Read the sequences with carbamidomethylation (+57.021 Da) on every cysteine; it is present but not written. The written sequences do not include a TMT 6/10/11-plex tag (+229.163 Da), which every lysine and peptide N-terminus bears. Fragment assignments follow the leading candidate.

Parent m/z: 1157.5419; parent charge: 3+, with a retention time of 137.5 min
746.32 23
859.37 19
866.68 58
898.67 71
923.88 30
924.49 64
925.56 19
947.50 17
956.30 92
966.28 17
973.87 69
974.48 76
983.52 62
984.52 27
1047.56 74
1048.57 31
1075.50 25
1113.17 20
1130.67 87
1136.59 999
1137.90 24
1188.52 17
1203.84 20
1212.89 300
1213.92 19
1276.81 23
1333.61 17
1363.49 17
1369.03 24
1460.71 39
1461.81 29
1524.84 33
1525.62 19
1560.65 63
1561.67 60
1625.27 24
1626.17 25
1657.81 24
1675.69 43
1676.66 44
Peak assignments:
y10 1047.56
y14 1524.84
y16++ 898.67
y17++ 956.30
b4 746.32
b5 859.37
b7 1075.50
b8 1188.52
b11 1560.65
b12 1675.69
b14++ 973.87
b18++ 1212.89
b19++ 1276.81
b12-H2O 1657.81
y10 isotope 1048.57
b11 isotope 1561.67
b12 isotope 1676.66
Suggested sequence: EEEEISELQEDDRDQFSDQLASVGM[Oxidation]LGR (prob. 0.90)
Explained intensity: 37% | Cleavages seen: 9 of 27 | Organism: Homo sapiens | Precursor neutral mass: 3469.604 Da | Residues whose order the peaks leave open: E1-E4, S6-E7, Q9-D11, R13-D14, Q15-D18, L20-R28

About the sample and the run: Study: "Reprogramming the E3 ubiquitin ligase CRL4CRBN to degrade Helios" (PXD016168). organism=Homo sapiens. Experimental condition: run type: fraction series; strain: Jurkat; material: cells; health: T-cell acute lymphoblastic leukemia cell line; time: 4 hours; tmt channels: vehicle (DMSO) x3, ALV1 1 µM, ALV2 1 µM; fraction: 4. Proteins were subjected to digestion with trypsin. The mass spectrometer used was Orbitrap Fusion Lumos, with CID as the fragmentation method. Expect fragment mass errors of up to 0.5 m/z.